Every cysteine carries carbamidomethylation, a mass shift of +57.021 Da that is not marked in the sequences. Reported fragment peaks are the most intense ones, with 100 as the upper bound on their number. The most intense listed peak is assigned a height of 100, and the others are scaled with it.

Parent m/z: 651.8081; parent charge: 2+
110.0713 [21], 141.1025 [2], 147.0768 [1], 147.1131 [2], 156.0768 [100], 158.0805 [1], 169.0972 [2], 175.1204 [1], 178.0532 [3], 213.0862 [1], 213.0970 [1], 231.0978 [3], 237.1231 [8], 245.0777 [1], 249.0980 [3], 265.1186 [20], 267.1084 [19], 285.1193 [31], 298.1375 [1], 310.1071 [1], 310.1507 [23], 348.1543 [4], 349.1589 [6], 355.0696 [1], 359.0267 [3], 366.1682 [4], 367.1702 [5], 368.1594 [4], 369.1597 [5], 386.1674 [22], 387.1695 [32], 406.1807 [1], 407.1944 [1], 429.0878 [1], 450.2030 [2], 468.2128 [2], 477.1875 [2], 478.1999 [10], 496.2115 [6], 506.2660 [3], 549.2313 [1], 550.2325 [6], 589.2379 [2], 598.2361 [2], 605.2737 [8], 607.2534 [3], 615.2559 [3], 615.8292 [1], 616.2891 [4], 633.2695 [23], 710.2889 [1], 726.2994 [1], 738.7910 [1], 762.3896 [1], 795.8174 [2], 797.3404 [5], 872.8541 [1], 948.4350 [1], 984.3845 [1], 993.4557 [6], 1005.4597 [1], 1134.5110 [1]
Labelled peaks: y1 (156.0768), y2 (213.0970), y3 (310.1507), y5 (506.2660), y8 (762.3896), y10 (948.4350), y11 (1005.4597), y12 (1134.5110), y13(2+) (616.2891), b2 (169.0972), b3 (298.1375), b7 (598.2361), b9 (797.3404), b11 (993.4557), a2 (141.1025), int EGAQ (386.1674), immonium H (110.0713)
Rank 1: APEGGEGAQPVPGH 99%
PTMs: none
Mass error: +1.2 ppm
Matched intensity: 45%
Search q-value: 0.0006
Taxon: Homo sapiens
Termini: one end was not made by the enzyme

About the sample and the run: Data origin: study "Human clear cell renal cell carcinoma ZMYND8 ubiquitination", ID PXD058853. Sample species: Homo sapiens. Sample conditions: strain: HEK293T; material: cell lysate immunoprecipitate; genotype: overexpression of tagged ZMYND8, ubiquitin and SPOP. The proteins underwent trypsin digestion. Note that the instrument was LTQ Orbitrap Elite. Peaks come from MaxQuant's processed lists, in which most multiply charged fragments are given as 1+.